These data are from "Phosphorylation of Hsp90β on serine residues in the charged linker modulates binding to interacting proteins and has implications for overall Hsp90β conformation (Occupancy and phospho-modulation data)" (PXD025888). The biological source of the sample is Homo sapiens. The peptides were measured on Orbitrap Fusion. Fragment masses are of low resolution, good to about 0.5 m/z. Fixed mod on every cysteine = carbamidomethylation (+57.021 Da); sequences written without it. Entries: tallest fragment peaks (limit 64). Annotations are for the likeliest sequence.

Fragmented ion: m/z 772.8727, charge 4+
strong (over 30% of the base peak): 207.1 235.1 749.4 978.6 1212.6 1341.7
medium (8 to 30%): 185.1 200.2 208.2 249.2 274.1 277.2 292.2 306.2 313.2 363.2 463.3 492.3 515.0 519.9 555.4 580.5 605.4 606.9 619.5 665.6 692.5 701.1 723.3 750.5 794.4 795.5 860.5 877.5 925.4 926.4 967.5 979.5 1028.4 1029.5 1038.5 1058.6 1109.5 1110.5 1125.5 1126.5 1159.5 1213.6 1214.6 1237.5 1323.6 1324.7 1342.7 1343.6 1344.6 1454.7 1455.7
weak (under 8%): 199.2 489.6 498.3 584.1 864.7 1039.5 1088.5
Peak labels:
y2 +HK[+8.0142] 292.2
y3 +A 363.2
y4 +E 492.3
y5 +I 605.4
y6 +S 692.5
y7 +G 749.4
y8 +Q 877.5
y9 +T 978.6
y9^2 489.6
y10 +F 1125.5
y11 +S 1212.6
y11^2 606.9
y12 +E 1341.7
y13 +I 1454.7
b2 +AY 235.1
b3 +A 306.2
b10 1028.4
b10^2 515.0
b11 +M 1159.5
b11^2 580.5
y2-18 274.1
y8-17 860.5
y12-18 1323.6
y15-18^2 864.7
a2 207.1
y7 isotope 750.5
y9 isotope 979.5
b10 isotope 1029.5
y10 isotope 1126.5
y11 isotope 1213.6
y12 isotope 1342.7
y13 isotope 1455.7
Plausible peptides: {"AYAANSHQGQMLAQYIESFTQGSIEAHK[+8.0142]": 0.99}
Modified residues: a heavy SILAC label on K28; Formula: C128[13C]6H202N36[15N]2O44S; Monoisotopic mass: 3087.4600 Da; Error: +0.6 ppm; Source protein: Dipeptidyl peptidase 3 (DPP3, Q9NY33); Measured neutral mass: 3087.462 Da; Residues the ladder does not order: A1-Y2, A4-Q10, L12-Y15, H27-K28